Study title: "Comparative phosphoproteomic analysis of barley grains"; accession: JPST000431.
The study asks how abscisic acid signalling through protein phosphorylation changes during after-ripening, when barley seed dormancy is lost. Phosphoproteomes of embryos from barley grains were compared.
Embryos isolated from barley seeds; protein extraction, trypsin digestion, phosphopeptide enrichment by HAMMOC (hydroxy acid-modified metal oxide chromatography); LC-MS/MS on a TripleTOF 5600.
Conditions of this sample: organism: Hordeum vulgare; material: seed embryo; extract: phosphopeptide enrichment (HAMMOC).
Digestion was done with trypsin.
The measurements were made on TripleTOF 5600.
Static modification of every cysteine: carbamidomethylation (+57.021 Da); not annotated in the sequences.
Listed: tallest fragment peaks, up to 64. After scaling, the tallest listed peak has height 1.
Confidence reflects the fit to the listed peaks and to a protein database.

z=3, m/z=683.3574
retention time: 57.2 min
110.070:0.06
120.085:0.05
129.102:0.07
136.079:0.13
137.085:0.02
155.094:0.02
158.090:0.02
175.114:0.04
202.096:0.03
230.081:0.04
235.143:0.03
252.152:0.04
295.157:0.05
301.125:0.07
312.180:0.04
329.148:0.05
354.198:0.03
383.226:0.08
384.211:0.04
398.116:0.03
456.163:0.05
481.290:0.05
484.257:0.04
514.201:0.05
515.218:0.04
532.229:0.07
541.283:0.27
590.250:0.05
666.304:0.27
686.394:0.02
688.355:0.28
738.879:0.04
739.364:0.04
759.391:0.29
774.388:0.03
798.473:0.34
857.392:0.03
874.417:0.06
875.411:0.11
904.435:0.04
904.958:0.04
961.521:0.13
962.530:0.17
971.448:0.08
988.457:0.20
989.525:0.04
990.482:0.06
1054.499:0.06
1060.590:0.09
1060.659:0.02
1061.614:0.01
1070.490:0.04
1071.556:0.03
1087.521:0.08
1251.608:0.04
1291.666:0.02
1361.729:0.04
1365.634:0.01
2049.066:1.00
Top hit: KLASVADLYVNDAFGTAHR
ID confidence: high
Alternative assignments: none close
Modified residues: none | Chemical formula: C91H142N26O28 | Precursor error: +0.8 ppm | Explained intensity: 45% | Backbone bonds with an ion: 9 of 18 | Residues the ladder does not order: K1-L8, T16-A17, H18-R19
Fragment assignments:
110.07: H immonium
136.08: Y immonium
158.09: y1-NH3
295.16: y2-NH3
312.18: y2
329.15: int VND
383.23: b4-NH3
484.26: y4
541.28: y5
688.36: y6
759.39: y7
774.39: b15-NH3++
798.47: b8
857.39: y8-NH3
874.42: y8
961.52: b9
971.45: y9-NH3
988.46: y9
1060.59: b10
1070.49: y10-NH3
1087.52: y10